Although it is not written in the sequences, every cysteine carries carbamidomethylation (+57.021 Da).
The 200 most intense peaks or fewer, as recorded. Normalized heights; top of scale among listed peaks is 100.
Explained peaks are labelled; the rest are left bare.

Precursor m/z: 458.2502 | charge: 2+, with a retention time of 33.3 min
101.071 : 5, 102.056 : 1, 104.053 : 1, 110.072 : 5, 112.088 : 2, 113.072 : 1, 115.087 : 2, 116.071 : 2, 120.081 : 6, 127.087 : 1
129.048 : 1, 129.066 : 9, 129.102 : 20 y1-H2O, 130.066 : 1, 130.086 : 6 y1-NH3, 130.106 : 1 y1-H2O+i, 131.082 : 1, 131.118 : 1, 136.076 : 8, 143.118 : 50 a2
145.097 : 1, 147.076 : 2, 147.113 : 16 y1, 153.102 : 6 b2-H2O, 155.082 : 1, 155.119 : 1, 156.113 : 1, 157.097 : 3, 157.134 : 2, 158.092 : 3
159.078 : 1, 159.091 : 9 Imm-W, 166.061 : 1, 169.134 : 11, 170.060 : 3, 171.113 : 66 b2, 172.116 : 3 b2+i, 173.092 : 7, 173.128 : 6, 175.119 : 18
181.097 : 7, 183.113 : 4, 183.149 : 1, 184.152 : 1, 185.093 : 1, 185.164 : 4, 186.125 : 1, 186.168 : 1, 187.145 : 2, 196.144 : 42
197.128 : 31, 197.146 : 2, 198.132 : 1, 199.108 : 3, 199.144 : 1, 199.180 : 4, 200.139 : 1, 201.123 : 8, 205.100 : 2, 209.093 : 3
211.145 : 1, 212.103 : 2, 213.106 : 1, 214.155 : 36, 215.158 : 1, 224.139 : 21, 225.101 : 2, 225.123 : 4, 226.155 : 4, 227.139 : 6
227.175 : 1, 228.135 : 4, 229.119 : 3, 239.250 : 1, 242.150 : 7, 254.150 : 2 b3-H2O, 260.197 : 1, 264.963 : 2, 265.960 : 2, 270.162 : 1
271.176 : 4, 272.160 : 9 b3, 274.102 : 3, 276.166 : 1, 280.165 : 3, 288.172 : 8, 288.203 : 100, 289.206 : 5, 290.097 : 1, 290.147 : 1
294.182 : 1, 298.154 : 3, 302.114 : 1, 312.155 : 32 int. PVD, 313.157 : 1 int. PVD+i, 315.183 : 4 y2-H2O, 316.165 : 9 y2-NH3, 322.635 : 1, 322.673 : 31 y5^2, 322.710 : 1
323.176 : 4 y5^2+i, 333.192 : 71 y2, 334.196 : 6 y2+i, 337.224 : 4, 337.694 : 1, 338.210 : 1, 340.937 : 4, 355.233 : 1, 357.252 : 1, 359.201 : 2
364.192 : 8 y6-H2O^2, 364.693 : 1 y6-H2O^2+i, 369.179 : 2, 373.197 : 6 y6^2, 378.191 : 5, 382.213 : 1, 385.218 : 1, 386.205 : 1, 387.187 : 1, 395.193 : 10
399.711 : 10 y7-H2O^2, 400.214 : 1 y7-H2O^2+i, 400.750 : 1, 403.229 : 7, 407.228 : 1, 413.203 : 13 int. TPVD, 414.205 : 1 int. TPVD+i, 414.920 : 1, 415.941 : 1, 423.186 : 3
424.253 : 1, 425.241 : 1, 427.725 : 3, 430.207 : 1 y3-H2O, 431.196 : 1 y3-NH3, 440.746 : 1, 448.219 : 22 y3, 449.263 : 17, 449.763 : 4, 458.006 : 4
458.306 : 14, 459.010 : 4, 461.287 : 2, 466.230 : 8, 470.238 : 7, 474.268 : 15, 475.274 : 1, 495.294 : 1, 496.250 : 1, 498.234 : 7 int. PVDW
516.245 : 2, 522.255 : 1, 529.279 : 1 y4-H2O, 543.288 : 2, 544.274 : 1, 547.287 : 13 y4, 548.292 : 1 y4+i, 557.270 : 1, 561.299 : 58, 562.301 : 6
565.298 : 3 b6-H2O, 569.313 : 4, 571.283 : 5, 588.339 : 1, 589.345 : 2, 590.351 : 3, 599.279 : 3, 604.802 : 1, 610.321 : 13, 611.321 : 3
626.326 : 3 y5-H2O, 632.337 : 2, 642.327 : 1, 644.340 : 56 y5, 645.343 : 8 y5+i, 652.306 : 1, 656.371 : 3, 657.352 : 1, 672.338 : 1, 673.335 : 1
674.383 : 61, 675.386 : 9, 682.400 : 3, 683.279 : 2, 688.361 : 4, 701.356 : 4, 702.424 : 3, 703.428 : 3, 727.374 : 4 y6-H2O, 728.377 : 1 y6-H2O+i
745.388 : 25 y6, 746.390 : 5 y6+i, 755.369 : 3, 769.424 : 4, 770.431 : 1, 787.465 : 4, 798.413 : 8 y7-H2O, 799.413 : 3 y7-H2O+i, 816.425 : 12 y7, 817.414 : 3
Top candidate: VATPVDWK
How sure: very high
Competing matches: none found
Calculated monoisotopic mass: 914.4862 Da
Precursor error: -0.3 ppm
Explained intensity: 41%
Protein: Peroxiredoxin-6 (PRDX6, P30041)
Location: 175-182
Protein's organism: Homo sapiens
Neutral mass: 914.486 Da
Probably co-isolated: QILSADLR [z=2] - y1 = 175.119, b2 = 242.150, y2 = 288.203, b3 = 355.233, y3 = 403.229, y4 = 474.268, y5 = 561.299, y6 = 674.383, y7 = 787.465

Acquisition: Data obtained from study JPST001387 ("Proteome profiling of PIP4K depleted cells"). The origin of the sample is Homo sapiens. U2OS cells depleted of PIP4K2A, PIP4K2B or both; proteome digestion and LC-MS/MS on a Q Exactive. Conditions of this sample: strain: U2OS; material: cells. The enzyme used for digestion was trypsin. MS instrument: Q Exactive.